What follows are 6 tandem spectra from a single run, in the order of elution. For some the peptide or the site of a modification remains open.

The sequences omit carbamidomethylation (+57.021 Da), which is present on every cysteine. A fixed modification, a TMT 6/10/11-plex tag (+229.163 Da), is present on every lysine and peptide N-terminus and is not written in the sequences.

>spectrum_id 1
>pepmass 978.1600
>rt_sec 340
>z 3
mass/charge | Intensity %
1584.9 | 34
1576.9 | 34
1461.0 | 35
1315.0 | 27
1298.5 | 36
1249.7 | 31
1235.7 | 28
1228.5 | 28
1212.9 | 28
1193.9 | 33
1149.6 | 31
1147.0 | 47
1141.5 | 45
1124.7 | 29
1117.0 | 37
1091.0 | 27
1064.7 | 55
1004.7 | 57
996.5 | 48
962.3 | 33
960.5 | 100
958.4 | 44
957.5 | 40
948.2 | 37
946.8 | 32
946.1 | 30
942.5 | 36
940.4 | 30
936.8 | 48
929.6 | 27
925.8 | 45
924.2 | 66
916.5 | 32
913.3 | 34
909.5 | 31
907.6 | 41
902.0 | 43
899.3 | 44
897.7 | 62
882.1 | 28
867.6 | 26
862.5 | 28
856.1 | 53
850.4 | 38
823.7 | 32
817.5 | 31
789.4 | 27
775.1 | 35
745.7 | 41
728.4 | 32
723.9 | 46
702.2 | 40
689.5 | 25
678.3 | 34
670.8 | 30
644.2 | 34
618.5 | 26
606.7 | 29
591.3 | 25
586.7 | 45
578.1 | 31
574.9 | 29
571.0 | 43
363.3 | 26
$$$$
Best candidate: unknown
Observed mass: 2931.458 Da

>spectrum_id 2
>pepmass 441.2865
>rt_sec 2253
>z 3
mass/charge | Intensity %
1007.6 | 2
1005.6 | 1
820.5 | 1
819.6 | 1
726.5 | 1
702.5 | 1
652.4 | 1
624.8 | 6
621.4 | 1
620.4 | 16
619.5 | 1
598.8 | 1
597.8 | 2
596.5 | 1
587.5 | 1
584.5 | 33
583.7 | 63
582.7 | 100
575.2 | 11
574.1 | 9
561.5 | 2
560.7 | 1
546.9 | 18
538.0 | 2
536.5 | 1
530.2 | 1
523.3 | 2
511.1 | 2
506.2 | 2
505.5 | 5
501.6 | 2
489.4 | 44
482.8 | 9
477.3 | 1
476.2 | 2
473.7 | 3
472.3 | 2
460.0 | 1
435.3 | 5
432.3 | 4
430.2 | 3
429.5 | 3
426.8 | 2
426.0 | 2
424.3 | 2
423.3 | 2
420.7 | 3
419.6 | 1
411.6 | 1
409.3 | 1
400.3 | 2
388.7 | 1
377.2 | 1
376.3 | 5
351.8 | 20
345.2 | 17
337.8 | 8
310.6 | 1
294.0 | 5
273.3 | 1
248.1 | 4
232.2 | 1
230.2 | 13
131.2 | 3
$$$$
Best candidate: FLGRRSK
Estimated confidence: 50%
Could also be: anything else (50%)
Observed mass: 1320.838 Da
Peak labels: 376.3 y1+, 430.2 b5++, 435.3 prec-H2O+++

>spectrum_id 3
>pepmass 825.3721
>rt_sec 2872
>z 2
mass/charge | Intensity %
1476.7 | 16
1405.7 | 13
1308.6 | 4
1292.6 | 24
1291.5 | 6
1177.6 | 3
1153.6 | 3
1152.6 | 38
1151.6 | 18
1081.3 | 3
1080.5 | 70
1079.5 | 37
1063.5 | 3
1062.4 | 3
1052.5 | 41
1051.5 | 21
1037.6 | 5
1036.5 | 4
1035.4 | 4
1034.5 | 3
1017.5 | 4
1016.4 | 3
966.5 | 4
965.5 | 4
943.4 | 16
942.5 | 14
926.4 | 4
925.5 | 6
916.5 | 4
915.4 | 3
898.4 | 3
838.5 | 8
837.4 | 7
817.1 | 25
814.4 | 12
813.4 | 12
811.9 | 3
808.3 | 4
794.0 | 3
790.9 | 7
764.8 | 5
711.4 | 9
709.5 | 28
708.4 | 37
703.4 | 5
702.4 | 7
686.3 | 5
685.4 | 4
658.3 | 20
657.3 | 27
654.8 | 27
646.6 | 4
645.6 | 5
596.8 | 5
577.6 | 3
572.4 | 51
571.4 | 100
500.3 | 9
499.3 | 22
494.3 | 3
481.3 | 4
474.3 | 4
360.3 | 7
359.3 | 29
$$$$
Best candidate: no reliable match
Observed mass: 1648.730 Da

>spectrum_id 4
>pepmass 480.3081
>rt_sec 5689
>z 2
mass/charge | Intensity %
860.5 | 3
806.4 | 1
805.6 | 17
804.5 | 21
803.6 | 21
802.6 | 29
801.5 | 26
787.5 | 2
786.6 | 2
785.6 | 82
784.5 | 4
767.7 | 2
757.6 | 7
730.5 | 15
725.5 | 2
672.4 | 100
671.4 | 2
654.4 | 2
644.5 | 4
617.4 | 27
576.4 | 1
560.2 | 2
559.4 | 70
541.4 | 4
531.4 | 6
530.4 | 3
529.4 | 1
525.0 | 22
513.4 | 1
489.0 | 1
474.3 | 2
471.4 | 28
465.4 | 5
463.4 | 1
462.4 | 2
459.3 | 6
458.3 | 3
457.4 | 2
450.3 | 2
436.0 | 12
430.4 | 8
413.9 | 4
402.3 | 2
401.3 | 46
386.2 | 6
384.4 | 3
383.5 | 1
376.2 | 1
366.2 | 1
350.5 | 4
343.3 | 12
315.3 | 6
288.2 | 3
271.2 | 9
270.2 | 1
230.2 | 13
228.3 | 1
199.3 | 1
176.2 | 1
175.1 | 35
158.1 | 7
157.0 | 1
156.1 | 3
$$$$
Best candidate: unknown
Observed mass: 958.602 Da

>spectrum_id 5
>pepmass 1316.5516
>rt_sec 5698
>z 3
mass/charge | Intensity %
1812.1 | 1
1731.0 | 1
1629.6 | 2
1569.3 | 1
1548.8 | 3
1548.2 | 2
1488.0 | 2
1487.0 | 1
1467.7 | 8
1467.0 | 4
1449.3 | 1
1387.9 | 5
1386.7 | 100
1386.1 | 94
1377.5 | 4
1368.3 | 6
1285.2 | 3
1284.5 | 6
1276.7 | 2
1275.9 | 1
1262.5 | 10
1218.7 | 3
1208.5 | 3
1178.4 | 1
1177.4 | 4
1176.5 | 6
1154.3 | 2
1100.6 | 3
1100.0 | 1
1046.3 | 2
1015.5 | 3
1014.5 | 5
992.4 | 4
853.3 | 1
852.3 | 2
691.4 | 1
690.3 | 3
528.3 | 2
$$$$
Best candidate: none found
Observed mass: 3946.633 Da

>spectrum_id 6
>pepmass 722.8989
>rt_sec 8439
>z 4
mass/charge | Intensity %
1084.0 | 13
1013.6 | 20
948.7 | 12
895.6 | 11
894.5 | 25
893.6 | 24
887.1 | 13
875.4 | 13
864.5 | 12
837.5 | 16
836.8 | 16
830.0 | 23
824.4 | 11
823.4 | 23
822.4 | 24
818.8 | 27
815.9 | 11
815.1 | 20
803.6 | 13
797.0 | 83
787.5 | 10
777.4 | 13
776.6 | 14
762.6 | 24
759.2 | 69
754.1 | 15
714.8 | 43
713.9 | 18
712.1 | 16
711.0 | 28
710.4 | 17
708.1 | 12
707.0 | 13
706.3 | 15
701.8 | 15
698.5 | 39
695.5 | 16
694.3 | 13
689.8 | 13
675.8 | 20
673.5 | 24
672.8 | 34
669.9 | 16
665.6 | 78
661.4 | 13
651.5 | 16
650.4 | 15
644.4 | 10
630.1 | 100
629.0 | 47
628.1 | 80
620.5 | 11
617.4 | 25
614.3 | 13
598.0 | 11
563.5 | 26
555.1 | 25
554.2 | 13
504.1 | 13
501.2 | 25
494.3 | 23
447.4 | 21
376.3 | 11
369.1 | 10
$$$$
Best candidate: none found
Observed mass: 2887.566 Da

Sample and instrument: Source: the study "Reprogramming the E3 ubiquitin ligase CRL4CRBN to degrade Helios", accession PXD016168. The biological source of the sample is Homo sapiens. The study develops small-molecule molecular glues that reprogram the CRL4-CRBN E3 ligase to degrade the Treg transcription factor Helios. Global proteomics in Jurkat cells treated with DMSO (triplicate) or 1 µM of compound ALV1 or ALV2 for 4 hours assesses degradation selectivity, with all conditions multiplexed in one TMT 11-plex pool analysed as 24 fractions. Experimental condition: run type: fraction series; strain: Jurkat; material: cells; health: T-cell acute lymphoblastic leukemia cell line; time: 4 hours; tmt channels: vehicle (DMSO) x3, ALV1 1 µM, ALV2 1 µM; fraction: 16. Enzyme used for proteolysis: trypsin. Instrument and fragmentation method: Orbitrap Fusion Lumos, CID. MS2 resolution: low (0.5 m/z tolerance).